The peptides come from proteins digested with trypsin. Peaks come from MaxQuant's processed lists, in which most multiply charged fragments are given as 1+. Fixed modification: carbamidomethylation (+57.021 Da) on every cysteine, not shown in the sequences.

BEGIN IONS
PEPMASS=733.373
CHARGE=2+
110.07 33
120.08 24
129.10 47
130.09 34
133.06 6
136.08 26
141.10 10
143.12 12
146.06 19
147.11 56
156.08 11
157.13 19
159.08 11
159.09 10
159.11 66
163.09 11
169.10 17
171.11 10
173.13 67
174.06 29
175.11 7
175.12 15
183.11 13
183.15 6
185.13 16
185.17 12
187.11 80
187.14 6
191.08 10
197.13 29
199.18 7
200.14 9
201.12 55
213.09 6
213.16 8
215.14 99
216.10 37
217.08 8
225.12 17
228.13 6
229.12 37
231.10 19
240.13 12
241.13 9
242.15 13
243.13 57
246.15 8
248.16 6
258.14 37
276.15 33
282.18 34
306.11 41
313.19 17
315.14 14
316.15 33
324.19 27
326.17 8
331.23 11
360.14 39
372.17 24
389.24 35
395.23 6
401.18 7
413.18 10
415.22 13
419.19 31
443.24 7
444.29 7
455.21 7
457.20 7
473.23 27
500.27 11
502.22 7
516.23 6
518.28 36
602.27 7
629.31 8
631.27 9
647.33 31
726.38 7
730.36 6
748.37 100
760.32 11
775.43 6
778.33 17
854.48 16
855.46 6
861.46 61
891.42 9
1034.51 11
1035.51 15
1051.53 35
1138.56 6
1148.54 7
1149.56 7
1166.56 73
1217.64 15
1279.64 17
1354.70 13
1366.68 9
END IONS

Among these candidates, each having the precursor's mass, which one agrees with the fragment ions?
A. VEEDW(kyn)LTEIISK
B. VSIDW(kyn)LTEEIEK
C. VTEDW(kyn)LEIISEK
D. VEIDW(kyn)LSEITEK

B, which is VSIDW(kyn)LTEEIEK. In terms of matched b and y ions, the counts are 3 for A, 13 for B, 4 for C and 4 for D.

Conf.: good
Fragment annotation: 748.37 is y6, 187.11 is b2, 1166.56 is y9, 159.11 is a2, 861.46 is y7, 147.11 is y1, 129.10 is y1-H2O, 360.14 is TEE internal, 258.14 is y2-H2O, 518.28 is y4, 389.24 is y3, 1051.53 is y8, 130.09 is y1-NH3, 282.18 is b3-H2O, 316.15 is SID internal, 276.15 is y2, 647.33 is y5, 419.19 is IDW(kyn) internal, 473.23 is LTEE internal, 1279.64 is y10, 169.10 is b2-H2O, 1035.51 is y8-NH3+i, 415.22 is b4, 1034.51 is y8-NH3, 500.27 is y4-H2O, 159.09 is immonium W, 1366.68 is y11, 629.31 is y5-H2O, 1148.54 is y9-H2O, 730.36 is y6-H2O